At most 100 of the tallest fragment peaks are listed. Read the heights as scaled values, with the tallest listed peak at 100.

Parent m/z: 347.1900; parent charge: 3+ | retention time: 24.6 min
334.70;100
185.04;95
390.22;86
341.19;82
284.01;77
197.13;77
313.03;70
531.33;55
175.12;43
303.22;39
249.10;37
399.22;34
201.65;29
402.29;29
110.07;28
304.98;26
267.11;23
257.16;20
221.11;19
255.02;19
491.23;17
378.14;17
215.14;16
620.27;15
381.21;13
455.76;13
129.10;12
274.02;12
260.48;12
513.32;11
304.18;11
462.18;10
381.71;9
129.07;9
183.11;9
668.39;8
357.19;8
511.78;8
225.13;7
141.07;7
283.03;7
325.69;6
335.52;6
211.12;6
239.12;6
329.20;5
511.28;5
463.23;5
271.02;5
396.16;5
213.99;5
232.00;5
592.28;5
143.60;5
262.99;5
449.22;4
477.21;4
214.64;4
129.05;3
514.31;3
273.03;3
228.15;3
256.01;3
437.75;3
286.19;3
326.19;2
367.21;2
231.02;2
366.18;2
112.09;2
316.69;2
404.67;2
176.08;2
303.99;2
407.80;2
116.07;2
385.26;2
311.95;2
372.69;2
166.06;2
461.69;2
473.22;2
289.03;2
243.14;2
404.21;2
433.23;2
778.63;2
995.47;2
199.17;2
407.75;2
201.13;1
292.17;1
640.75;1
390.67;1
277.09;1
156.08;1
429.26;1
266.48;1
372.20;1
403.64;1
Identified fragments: 175.12 -> y1 | 303.22 -> y2 | 402.29 -> y3 | 201.65 -> y3 2+ | 531.33 -> y4 | 668.39 -> y5 | 334.70 -> y5 2+ | 399.22 -> y6 2+ | 266.48 -> y6 3+ | 455.76 -> y7 2+ | 304.18 -> y7 3+ | 243.14 -> b2 | 433.23 -> b7 2+ | 286.19 -> y2-NH3 | 143.60 -> y2-NH3 2+ | 385.26 -> y3-NH3 | 513.32 -> y4-H2O | 257.16 -> y4-H2O 2+ | 325.69 -> y5-H2O 2+ | 326.19 -> y5-NH3 2+ | 390.22 -> y6-H2O 2+ | 225.13 -> b2-H2O | 491.23 -> b4-H2O | 620.27 -> b5-H2O | 215.14 -> a2 | 341.19 -> prec-H2O 3+ | 239.12 -> int. EH-CO | 249.10 -> int. EH-H2O | 267.11 -> int. EH | 366.18 -> int. HEV | 378.14 -> int. EHE-H2O | 396.16 -> int. EHE | 110.07 -> immonium H | 112.09 -> immonium R-NH3
Top candidate: ELEHEVKR - 90%
PTMs: none
Calculated monoisotopic mass: 1038.5458 Da
Matched intensity: 55%
Cleavages seen: 7 of 7
Source protein: Rab11 family-interacting protein 4 (RAB11FIP4, Q86YS3)
Neutral mass: 1038.548 Da

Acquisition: Organism: Homo sapiens. Precursors were fragmented using HCD.